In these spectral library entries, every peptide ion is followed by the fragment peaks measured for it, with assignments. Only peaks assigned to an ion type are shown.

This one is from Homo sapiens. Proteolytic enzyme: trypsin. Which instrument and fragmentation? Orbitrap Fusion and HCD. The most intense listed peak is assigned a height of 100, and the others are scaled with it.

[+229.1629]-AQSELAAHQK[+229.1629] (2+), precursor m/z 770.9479
110.0711: I = 7 [H immonium]; 230.1700: I = 100 [intact tag]; 273.2127: I = 12 [a1]; 301.2071: I = 42 [b1]
376.2751: I = 59 [y1]; 401.2713: I = 6 [a2]; 429.2653: I = 31 [b2]; 487.3076: I = 11 [y2-NH3]
488.3049: I = 5 [a3]; 504.3337: I = 77 [y2]; 516.2979: I = 15 [b3]; 583.3126: I = 7 [b9^2+]
612.3361: I = 6 [y9-NH3^2+]; 617.3479: I = 12 [a4]; 641.3925: I = 77 [y3]; 645.3411: I = 56 [b4]
712.4308: I = 57 [y4]; 730.4297: I = 10 [a5]; 758.4257: I = 43 [b5]; 761.9413: I = 40 [precursor-H2O^2+]
762.4371: I = 66 [precursor-NH3^2+]; 783.4655: I = 46 [y5]; 801.4691: I = 5 [a6]; 829.4625: I = 78 [b6]
872.5079: I = 5 [a7]; 883.4628: I = 6 [b7-NH3]; 896.5505: I = 38 [y6]; 900.4981: I = 92 [b7]
1009.5582: I = 17 [a8]; 1025.5927: I = 16 [y7]; 1037.5603: I = 43 [b8]; 1112.6246: I = 34 [y8]
1137.6244: I = 7 [a9]; 1165.6149: I = 28 [b9]; 1223.6670: I = 12 [y9-NH3]; 1240.6821: I = 27 [y9]
Probability: 0.99

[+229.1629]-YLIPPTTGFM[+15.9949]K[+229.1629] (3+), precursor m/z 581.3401
120.0808: I = 9 [F immonium]; 177.1023: I = 4 [int GF-CO]; 205.0971: I = 1 [int GF]; 230.1597: I = 2 [y2-CH4SO^2+]
230.1705: I = 11 [intact tag]; 262.1594: I = 3 [y2^2+]; 278.1499: I = 5 [int PPT-H2O]; 296.1604: I = 4 [int PPT]
303.6941: I = 2 [y3-CH4SO^2+]; 335.6932: I = 4 [y3^2+]; 365.2390: I = 1 [a1]; 376.2756: I = 20 [y1]
393.2334: I = 10 [b1]; 414.7277: I = 1 [y5^2+]; 459.3131: I = 14 [y2-CH4SO]; 478.3229: I = 4 [a2]
506.3176: I = 45 [b2]; 523.3112: I = 17 [y2]; 530.3063: I = 4 [y8-CH4SO^2+]; 553.2989: I = 2 [y8-H2O^2+]
562.3047: I = 5 [y8^2+]; 591.4073: I = 6 [a3]; 606.3820: I = 8 [y3-CH4SO]; 619.4019: I = 100 [b3]
663.4036: I = 12 [y4-CH4SO]; 670.3800: I = 5 [y3]; 727.4018: I = 8 [y4]; 764.4517: I = 8 [y5-CH4SO]
828.4496: I = 4 [y5]; 865.5013: I = 3 [y6-CH4SO]; 914.5543: I = 2 [b6]; 929.4974: I = 3 [y6]
962.5533: I = 3 [y7-CH4SO]; 1008.5385: I = 2 [y7-H2O]; 1026.5516: I = 2 [y7]; 1072.6260: I = 1 [b8]
Probability: 0.99

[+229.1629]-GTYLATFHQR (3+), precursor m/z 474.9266
110.0714: I = 12 [H immonium]; 112.0870: I = 1 [R-NH3 immonium]; 120.0808: I = 14 [F immonium]; 136.0758: I = 15 [Y immonium]
145.0972: I = 1 [int AT-CO]; 173.0923: I = 1 [int AT]; 175.1191: I = 12 [y1]; 220.6221: I = 14 [y3^2+]
230.1703: I = 4 [intact tag]; 266.1247: I = 3 [int HQ]; 285.1348: I = 3 [int FH]; 286.1514: I = 4 [y2-NH3]
287.1918: I = 3 [b1]; 294.1562: I = 6 [y4^2+]; 303.1775: I = 14 [y2]; 335.6743: I = 2 [y5-H2O^2+]
344.6798: I = 5 [y5^2+]; 360.2447: I = 4 [a2]; 370.2289: I = 2 [b2-H2O]; 371.1938: I = 1 [y6-H2O^2+]
380.1997: I = 3 [y6^2+]; 386.1825: I = 3 [int TFH]; 388.2394: I = 30 [b2]; 413.1929: I = 2 [int FHQ]
423.2101: I = 6 [y3-NH3]; 440.2366: I = 34 [y3]; 457.2190: I = 1 [int ATFH]; 468.9247: I = 3 [precursor-H2O^3+]
514.2410: I = 1 [int TFHQ]; 523.3082: I = 20 [a3]; 533.2925: I = 3 [b3-H2O]; 551.3030: I = 100 [b3]
570.2784: I = 3 [y4-NH3]; 587.3054: I = 33 [y4]; 636.3931: I = 10 [a4]; 664.3876: I = 47 [b4]
670.3428: I = 2 [y5-H2O]; 671.3271: I = 4 [y5-NH3]; 688.3534: I = 42 [y5]; 707.4316: I = 3 [a5]
735.4251: I = 22 [b5]; 741.3810: I = 7 [y6-H2O]; 759.3909: I = 35 [y6]; 808.4780: I = 2 [a6]
818.4624: I = 6 [b6-H2O]; 836.4730: I = 8 [b6]; 872.4755: I = 4 [y7]; 983.5423: I = 1 [b7]
Probability: 0.99

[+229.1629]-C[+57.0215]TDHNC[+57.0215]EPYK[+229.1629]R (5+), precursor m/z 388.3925
102.0550: I = 22 [E immonium]; 110.0713: I = 62 [H immonium]; 133.0429: I = 19 [C(cam) immonium]; 136.0757: I = 10 [Y immonium]
158.0922: I = 5 [y1-NH3]; 175.1189: I = 40 [y1]; 230.1701: I = 48 [intact tag]; 266.6917: I = 11 [y2^2+]
348.2238: I = 21 [y3^2+]; 372.1709: I = 19 [b4^2+]; 396.7499: I = 100 [y4^2+]; 420.6802: I = 8 [b5-NH3^2+]
429.1919: I = 40 [b5^2+]; 452.2671: I = 14 [y5-H2O^2+]; 509.2085: I = 7 [b6^2+]; 515.3503: I = 6 [y2-NH3]
589.3024: I = 6 [y7-H2O^2+]; 598.3082: I = 7 [y7^2+]; 606.2769: I = 16 [b3]; 678.4167: I = 7 [y3-NH3]
743.3349: I = 8 [b4]
Probability: 0.99